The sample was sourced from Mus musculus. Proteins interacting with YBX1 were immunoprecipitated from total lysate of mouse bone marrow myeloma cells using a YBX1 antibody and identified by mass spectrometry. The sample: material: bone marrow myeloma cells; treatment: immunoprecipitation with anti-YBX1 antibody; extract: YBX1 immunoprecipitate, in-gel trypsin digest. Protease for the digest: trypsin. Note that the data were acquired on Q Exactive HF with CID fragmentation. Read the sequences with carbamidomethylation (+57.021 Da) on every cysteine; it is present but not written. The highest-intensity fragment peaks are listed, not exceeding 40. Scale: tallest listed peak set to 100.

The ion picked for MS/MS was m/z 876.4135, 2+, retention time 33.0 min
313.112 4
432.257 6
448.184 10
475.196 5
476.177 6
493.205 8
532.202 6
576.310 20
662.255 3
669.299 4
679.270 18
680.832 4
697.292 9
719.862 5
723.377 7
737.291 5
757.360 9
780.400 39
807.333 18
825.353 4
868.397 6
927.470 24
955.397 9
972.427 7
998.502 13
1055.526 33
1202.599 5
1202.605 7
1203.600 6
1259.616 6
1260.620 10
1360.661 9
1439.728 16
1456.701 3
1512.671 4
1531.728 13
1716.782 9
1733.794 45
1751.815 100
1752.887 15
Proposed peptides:
1. GYGNTGFGAFGFGSSGIR - almost certain, 99%
PTMs: none | Bonds covered: 11 of 17 | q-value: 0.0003 | From protein: Keratin-associated protein 15-1 (Krtap15-1, Q9QZU5) | Location: 96-113 | Organism: Mus musculus | Measured neutral mass: 1750.812 Da | Residues the ladder does not order: G1-Y2, G3-N4, G13-S14, S15-R18
Identified fragments:
* 432.257 = y4
* 475.196 = b5-H2O
* 476.177 = b5-NH3
* 493.205 = b5
* 576.310 = y6
* 669.299 = a7
* 680.832 = y14++
* 697.292 = b7
* 723.377 = y7
* 737.291 = b8-NH3
* 757.360 = y16-H2O++
* 780.400 = y8
* 807.333 = b9-H2O
* 825.353 = b9
* 927.470 = y9
* 955.397 = b10-NH3
* 972.427 = b10
* 998.502 = y10
* 1055.526 = y11
* 1202.599 = y12
* 1203.600 = y12 13C
* 1259.616 = y13
* 1360.661 = y14
* 1456.701 = y15-H2O
* 1531.728 = y16
* 1751.815 = prec